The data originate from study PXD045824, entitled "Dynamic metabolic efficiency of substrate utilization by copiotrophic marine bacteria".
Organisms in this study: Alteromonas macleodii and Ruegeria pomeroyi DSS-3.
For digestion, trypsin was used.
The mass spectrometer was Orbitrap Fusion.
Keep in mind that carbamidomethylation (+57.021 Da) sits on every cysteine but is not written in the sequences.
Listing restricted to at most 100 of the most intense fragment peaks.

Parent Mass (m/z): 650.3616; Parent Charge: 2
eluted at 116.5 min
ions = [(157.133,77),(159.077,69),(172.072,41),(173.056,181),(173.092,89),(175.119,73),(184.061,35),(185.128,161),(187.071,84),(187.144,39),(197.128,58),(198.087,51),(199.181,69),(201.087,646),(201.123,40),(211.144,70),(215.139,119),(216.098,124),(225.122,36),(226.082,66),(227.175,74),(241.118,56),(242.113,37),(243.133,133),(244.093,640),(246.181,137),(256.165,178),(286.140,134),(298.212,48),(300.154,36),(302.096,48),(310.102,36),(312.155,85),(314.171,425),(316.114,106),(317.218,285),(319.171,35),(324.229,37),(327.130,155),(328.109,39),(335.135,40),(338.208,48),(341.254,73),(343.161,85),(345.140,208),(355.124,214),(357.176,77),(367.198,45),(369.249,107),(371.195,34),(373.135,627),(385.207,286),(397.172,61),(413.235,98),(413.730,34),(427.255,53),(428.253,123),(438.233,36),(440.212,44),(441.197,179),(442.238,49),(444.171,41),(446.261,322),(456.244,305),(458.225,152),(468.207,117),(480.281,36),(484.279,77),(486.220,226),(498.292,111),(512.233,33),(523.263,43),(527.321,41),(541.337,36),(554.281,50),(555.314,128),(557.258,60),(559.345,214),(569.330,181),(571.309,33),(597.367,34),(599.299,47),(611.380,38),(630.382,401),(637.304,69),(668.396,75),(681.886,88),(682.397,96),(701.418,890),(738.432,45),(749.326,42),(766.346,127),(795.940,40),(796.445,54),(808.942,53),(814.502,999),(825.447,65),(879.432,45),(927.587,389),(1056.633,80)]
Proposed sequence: GDAEILAAIEAVK, 99%
Theoretical neutral mass: 1298.7082 Da
Error: +0.4 ppm
Cleavages seen: 10 of 12
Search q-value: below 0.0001
From protein: Isocitrate dehydrogenase [NADP] (icd, Q5LKR6)
Protein's organism: Ruegeria pomeroyi
Neutral mass: 1298.709 Da
Fragment matches: internal-LA-CO at 157.133, internal-DA-CO at 159.077, b2 at 173.056, internal-AE-CO at 173.092, internal-LA at 185.128, internal-DA at 187.071, internal-IL-CO at 199.181, internal-AE at 201.087, internal-EI-CO at 215.139, a3 at 216.098, internal-EI-H2O at 225.122, b3-H2O at 226.082, internal-IL at 227.175, internal-EI at 243.133, b3 at 244.093, y2 at 246.181, internal-LAA at 256.165, internal-ILA at 298.212, internal-EAV at 300.154, internal-AEI at 314.171, internal-DAE at 316.114, y3 at 317.218, a4 at 345.140, b4-H2O at 355.124, internal-ILAA at 369.249, b4 at 373.135, internal-AAIE at 385.207, internal-AEIL at 427.255, y4-H2O at 428.253, y4 at 446.261, a5 at 458.225, b5-H2O at 468.207, b5 at 486.220, y5-H2O at 541.337, y5 at 559.345, a6 at 571.309, b6 at 599.299, y6 at 630.382, y7 at 701.418, y8 at 814.502, y9 at 927.587, y10 at 1056.633